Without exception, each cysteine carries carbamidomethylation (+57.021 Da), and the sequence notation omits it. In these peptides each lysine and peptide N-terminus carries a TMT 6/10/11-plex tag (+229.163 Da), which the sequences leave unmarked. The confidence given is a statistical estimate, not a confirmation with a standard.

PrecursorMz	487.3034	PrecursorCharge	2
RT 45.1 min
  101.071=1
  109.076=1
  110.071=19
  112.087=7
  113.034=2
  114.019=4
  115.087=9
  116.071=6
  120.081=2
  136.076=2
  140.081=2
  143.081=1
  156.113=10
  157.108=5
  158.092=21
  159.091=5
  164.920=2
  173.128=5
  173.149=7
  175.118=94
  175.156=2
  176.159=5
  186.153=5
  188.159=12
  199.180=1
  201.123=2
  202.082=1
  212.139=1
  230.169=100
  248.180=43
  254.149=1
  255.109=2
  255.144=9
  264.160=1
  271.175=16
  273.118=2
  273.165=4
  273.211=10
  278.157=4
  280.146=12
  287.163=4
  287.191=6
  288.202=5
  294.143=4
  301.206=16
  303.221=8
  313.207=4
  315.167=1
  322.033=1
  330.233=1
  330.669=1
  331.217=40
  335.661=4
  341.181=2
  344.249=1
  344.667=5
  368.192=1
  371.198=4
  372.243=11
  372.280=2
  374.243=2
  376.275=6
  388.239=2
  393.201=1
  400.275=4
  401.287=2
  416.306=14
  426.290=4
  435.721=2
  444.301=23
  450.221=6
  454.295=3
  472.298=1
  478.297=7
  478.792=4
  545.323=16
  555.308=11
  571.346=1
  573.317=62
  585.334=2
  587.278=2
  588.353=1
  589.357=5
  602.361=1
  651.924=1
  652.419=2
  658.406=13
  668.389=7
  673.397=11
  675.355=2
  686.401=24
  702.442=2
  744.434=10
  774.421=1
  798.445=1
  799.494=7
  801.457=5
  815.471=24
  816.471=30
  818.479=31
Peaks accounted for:
* 175.118 = y1
* 288.202 = y2
* 401.287 = y3
* 602.361 = y5
* 673.397 = y6
* 301.206 = b1
* 372.243 = b2
* 573.317 = b4
* 686.401 = b5
* 157.108 = y1-18
* 158.092 = y1-17
* 271.175 = y2-17
* 585.334 = y5-17
* 555.308 = b4-18
* 668.389 = b5-18
* 273.211 = a1
* 344.249 = a2
* 545.323 = a4
* 658.406 = a5
* 478.297 = p-18^2
* 478.792 = p-17^2
* 255.109 = int(ANS-18)
* 273.118 = int(ANS)
* 315.167 = int(NSL)
* 112.087 = immonium R-17
* 230.169 = tag ion
Potential peptides:
1) AANSLLR, high
Modifications: only the fixed ones
Theoretical neutral mass: 972.5919 Da
Share of listed intensity explained: 49%
Bonds covered: 5 of 6
Source protein: Guanine nucleotide-binding protein-like 1 (Gnl1, P36916)
Species: Mus musculus
Order not fixed by the main ion series: N3-S4

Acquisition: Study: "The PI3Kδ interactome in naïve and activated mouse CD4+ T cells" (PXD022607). The sample material stems from Mus musculus. Sample details: material: CD4+ T cell blasts; extract: streptavidin affinity purification; mixed: p110δ-AviTag vs control pull-down, unstimulated vs TCR-stimulated. The peptides result from digestion with trypsin. Run on Q Exactive Plus, fragmented with HCD.